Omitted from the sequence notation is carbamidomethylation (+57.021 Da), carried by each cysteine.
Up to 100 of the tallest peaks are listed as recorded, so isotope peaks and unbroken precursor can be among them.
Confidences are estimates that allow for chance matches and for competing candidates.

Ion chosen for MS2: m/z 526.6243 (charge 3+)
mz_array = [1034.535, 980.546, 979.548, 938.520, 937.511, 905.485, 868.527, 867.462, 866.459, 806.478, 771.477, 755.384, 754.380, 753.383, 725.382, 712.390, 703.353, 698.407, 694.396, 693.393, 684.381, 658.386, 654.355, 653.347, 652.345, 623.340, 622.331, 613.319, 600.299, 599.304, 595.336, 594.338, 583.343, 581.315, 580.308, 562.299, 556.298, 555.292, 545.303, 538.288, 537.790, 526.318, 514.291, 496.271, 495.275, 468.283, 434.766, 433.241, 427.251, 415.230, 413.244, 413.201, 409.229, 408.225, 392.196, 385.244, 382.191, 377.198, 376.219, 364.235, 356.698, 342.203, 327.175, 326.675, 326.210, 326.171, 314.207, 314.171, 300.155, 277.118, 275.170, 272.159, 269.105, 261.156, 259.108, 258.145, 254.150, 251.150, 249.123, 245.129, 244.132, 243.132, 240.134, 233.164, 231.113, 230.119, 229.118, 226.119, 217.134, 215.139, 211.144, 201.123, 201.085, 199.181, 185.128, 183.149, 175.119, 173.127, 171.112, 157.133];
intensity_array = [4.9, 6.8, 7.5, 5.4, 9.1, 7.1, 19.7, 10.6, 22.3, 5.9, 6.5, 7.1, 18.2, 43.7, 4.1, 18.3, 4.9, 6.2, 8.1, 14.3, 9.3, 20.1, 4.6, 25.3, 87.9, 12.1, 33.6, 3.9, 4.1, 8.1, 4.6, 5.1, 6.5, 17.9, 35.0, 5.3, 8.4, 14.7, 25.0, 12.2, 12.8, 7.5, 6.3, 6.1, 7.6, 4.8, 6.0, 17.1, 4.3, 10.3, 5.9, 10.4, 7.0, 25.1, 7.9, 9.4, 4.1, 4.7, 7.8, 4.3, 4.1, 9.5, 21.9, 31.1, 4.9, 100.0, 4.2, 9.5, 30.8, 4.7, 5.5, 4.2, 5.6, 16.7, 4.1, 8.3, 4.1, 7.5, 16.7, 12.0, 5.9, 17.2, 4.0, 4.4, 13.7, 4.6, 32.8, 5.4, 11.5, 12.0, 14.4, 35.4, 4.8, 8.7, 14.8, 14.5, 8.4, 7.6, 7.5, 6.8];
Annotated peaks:
652.345 y5+
753.383 y6+
201.123 a2+
229.118 b2+
300.155 b3+
653.347 y5+ 13C
408.225 y3+
866.459 y7+
712.390 b7+
754.380 y6+ 13C
261.156 y2+
555.292 y4+
867.462 y7+ 13C
314.171 int(EAI)
385.244 a4+
556.298 y4+ 13C
392.196 int(PFF)
905.485 y8-H2O+
755.384 y6+ 13C2
409.229 y3+ 13C
244.132 y2-NH3+
413.244 b4+
1034.535 y9-H2O+
377.198 y6++
230.119 b2+ 13C
654.355 y5+ 13C2
272.159 a3+
Top candidate: VEAILEGLTPFFNK
Certainty: almost certain, 99%
Mods: none; Molecular formula: C75H116N16O21; Theoretical neutral mass: 1576.8501 Da; Mass error: +0.6 ppm; Protein match: Nitrogen regulatory protein P-II (aq_862, O67025); Residues the ladder does not order: V1-E2, L5-G7, N13-K14
Probable co-eluting peptide: EFLIHMLLFGTQK (3+), giving y2+ 275.170, b2+ 277.118, y3+ 376.219, y4+ 433.241, y5+ 580.308, y6+ 693.393, y7+ 806.478, y8+ 937.511

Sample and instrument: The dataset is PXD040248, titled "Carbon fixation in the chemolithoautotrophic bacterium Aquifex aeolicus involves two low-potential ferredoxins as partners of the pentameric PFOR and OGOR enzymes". Source organism: Aquifex aeolicus. Sample conditions: strain: VF5; material: cells; medium: SME mineral medium with thiosulfate under H2/CO2; time: late exponential phase; extract: total protein extract (5% SDS), S-Trap digestion. The peptides come from proteins digested with trypsin. For these measurements the instrument was Q Exactive and fragmentation was done by HCD.